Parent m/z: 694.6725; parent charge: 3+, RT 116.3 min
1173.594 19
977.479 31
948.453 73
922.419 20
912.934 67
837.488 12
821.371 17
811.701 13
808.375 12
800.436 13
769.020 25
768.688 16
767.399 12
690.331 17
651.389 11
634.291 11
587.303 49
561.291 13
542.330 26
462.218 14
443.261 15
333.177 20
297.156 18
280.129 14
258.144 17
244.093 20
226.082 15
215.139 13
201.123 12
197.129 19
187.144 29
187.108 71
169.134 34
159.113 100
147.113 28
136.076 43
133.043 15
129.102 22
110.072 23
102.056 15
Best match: SVAPNRIVYC[+57.0215]TMEVEGEK
Est. probability: 99%
Chemical formula: C88H144N24O30S2; Calculated monoisotopic mass: 2080.9922 Da; Intensity explained: 56%; Bonds covered: 10 of 17; Protein match: Calcium-dependent secretion activator 2 (CADPS2, Q86UW7); Protein's organism: Homo sapiens; Precursor neutral mass: 2080.996 Da
Interpreted peaks:
1173.594 19 <?>
977.479 31 <?>
948.453 73 <y16²⁺>
922.419 20 <y8>
912.934 67 <y15²⁺>
837.488 12 <b8>
821.371 17 <y7>
811.701 13 <?>
808.375 12 <?>
800.436 13 <?>
769.020 25 <?>
768.688 16 <?>
767.399 12 <?>
690.331 17 <y6>
651.389 11 <?>
634.291 11 <?>
587.303 49 <?>
561.291 13 <y5>
542.330 26 <?>
462.218 14 <y4>
443.261 15 <?>
333.177 20 <y3>
297.156 18 <?>
280.129 14 <?>
258.144 17 <b3>
244.093 20 <?>
226.082 15 <?>
215.139 13 <?>
201.123 12 <?>
197.129 19 <?>
187.144 29 <?>
187.108 71 <b2>
169.134 34 <?>
159.113 100 <a2>
147.113 28 <y1>
136.076 43 <immonium Y>
133.043 15 <immonium C(cam)>
129.102 22 <y1-H2O>
110.072 23 <?>
102.056 15 <immonium E>

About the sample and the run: The sample originates from Homo sapiens. Recorded for this sample: material: colorectal tissue, microdissected cells (FFPE); clinical group: adenoma. Proteins were digested with trypsin. MS2 fragmentation method: HCD.